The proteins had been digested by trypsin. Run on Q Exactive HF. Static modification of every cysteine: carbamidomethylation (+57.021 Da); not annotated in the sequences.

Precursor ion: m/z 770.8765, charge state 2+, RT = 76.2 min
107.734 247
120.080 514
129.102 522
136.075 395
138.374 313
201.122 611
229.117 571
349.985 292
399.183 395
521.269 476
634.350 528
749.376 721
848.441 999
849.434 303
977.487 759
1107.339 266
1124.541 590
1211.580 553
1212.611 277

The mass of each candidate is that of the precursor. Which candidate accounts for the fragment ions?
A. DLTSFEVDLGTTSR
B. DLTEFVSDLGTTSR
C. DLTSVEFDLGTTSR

Answer: A, DLTSFEVDLGTTSR. Matched ions (b and y): 8 for A, 5 for B and 6 for C.

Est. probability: 99%
Fragment matches:
| m/z | ion |
|---|---|
| 521.269 | y5 |
| 634.350 | y6 |
| 749.376 | y7 |
| 848.441 | y8 |
| 977.487 | y9 |
| 1124.541 | y10 |
| 1211.580 | y11 |
| 229.117 | b2 |
| 399.183 | b4-H2O |
| 201.122 | a2 |
| 120.080 | Imm-F |